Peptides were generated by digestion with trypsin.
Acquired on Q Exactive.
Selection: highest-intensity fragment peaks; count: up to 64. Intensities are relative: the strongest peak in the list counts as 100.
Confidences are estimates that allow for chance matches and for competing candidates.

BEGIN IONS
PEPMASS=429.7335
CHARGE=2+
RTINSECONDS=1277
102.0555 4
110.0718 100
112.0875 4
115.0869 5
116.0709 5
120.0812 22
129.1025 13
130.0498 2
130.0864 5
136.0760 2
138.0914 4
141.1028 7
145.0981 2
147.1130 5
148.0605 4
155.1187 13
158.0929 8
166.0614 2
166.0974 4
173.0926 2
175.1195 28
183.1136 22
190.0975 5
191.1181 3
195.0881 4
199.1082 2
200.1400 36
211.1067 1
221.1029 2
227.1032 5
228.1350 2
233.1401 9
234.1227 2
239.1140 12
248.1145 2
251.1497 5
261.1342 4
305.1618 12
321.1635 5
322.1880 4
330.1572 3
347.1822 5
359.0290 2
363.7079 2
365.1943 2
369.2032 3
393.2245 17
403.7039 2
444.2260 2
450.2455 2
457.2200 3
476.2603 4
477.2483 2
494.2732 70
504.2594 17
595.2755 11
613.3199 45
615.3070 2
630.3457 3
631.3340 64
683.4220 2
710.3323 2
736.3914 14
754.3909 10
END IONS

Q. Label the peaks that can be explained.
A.
* 175.1195 = y1 +R
* 322.1880 = y2 +F
* 393.2245 = y3 +A
* 494.2732 = y4 +T
* 631.3340 = y5 +H
* 228.1350 = b2 +NL
* 365.1943 = b3 +H
* 158.0929 = y1-NH3
* 305.1618 = y2-NH3
* 476.2603 = y4-H2O
* 477.2483 = y4-NH3
* 613.3199 = y5-H2O
* 363.7079 = y6-H2O^2
* 211.1067 = b2-NH3
* 347.1822 = b3-H2O
* 200.1400 = a2
* 145.0981 = int TA-CO
* 173.0926 = int TA
* 221.1029 = int HT-H2O
* 239.1140 = int HT
* 251.1497 = int LH
* 457.2200 = int HTAF
* 110.0718 = imm. H
* 112.0875 = imm. R-NH3
* 120.0812 = imm. F

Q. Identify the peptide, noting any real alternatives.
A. NLHTAFR - confident, 99%

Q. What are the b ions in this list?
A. b2 and b3.